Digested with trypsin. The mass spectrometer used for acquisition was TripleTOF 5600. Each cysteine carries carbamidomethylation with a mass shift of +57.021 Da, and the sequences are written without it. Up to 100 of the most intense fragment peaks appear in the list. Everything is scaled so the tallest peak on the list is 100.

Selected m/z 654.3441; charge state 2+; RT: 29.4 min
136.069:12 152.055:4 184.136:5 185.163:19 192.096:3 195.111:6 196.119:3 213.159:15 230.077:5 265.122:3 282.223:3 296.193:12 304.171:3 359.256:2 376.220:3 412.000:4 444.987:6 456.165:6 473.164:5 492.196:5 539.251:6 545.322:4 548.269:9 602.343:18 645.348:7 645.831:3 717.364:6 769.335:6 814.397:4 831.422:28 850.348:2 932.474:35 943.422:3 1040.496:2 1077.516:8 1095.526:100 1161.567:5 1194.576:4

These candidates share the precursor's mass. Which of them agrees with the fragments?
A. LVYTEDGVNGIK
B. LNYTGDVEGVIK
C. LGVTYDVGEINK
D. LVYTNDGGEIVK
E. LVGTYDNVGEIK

Choice D, LVYTNDGGEIVK.

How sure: 99%
Peak annotations:
m/z 359.256: y3
m/z 545.322: y5
m/z 602.343: y6
m/z 717.364: y7
m/z 831.422: y8
m/z 932.474: y9
m/z 1095.526: y10
m/z 548.269: y10++
m/z 1194.576: y11
m/z 213.159: b2
m/z 376.220: b3
m/z 1161.567: b11
m/z 814.397: y8-NH3
m/z 1077.516: y10-H2O
m/z 539.251: y10-H2O++
m/z 185.163: a2
m/z 645.348: prec-H2O++
m/z 645.831: prec-NH3++
m/z 230.077: int ND